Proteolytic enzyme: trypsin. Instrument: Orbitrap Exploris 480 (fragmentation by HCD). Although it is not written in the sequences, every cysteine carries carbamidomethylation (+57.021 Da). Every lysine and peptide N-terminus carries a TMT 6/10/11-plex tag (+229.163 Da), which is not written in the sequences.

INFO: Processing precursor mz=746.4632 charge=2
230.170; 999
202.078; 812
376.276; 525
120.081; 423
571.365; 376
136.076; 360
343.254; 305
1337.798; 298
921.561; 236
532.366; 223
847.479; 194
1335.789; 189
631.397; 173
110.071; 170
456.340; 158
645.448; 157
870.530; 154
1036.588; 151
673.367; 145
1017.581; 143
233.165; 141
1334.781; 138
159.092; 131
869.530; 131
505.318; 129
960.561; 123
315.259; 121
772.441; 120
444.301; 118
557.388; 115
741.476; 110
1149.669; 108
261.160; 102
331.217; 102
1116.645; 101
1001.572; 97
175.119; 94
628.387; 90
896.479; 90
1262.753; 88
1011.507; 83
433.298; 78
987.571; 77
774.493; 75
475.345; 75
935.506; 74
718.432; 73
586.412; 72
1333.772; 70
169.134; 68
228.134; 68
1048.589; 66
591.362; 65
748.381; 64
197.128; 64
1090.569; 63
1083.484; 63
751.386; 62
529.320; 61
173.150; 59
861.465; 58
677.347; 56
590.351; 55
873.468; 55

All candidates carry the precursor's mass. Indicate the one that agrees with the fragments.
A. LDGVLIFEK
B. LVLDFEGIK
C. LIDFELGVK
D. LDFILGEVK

Candidate C, LIDFELGVK.

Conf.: 0.99
Identified fragments: 376.276 -> y1 +K, 475.345 -> y2 +V, 532.366 -> y3 +G, 645.448 -> y4 +L, 774.493 -> y5 +E, 921.561 -> y6 +F, 1036.588 -> y7 +D, 1149.669 -> y8 +I, 343.254 -> b1 +L, 456.340 -> b2 +I, 571.365 -> b3 +D, 718.432 -> b4 +F, 847.479 -> b5 +E, 960.561 -> b6 +L, 1017.581 -> b7 +G, 1116.645 -> b8 +V, 315.259 -> a1, 120.081 -> imm. F, 230.170 -> cleaved tag